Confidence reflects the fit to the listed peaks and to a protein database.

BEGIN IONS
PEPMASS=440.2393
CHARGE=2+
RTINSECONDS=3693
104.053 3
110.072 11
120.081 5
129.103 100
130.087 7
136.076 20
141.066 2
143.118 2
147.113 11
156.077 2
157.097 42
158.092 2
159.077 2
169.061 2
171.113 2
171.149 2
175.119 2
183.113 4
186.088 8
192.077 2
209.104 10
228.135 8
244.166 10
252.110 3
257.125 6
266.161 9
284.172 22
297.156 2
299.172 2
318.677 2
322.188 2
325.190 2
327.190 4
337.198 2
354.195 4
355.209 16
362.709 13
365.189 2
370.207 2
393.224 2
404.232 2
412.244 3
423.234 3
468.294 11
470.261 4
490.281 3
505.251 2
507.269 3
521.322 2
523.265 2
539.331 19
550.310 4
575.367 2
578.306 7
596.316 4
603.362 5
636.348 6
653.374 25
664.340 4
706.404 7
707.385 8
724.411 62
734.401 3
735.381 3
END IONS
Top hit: TGANFTLR
Estimated confidence: 0.45
Other contenders: DKDAKFR (0.10)
Another sequence also explains some of the peaks.
Neutral mass: 878.464 Da
Fragment matches for the first candidate:
F immonium: 120.081
b2-H2O: 141.066
y1-NH3: 158.092
b2: 159.077
y1: 175.119

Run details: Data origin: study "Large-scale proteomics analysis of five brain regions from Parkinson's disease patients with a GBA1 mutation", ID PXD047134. Organism of origin: Homo sapiens. The digestion used trypsin. Fragmentation by HCD; spectra measured on Q Exactive HF.